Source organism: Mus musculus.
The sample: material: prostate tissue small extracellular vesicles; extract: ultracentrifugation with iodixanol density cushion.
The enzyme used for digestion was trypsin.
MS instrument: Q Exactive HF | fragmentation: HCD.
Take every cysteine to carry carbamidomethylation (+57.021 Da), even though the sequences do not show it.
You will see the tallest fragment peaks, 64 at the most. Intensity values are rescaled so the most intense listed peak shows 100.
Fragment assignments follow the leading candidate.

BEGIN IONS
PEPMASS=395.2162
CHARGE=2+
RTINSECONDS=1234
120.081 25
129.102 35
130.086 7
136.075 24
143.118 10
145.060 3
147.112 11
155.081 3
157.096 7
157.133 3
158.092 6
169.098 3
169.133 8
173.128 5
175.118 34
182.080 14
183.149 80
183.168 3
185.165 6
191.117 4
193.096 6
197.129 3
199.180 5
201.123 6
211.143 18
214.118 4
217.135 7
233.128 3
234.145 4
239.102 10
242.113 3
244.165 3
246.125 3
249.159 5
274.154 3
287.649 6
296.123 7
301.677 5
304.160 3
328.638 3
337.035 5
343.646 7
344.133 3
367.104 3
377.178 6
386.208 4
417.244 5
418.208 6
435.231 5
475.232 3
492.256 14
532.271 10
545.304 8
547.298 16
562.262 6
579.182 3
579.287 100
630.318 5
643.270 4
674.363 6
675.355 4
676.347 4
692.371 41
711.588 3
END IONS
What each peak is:
mz,ion
579.287,y5
183.149,a2
692.371,y6
175.118,y1
136.075,imm Y
211.143,b2
492.256,y4
418.208,y3-NH3
158.092,y1-NH3
562.262,y5-NH3
674.363,y6-H2O
201.123,int. LS
435.231,y3
173.128,int. LS-CO
386.208,prec-H2O++
475.232,y4-NH3
242.113,int. SGP
145.060,int. SG
155.081,int. GP
Putative IDs:
- PLSGPYR [99%]
Modifications: none
Share of listed intensity explained: 55%
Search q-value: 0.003
From protein: Carbonic anhydrase 3 (Ca3, P16015)
Residues: 83-89
Taxon: Mus musculus
Measured neutral mass: 788.418 Da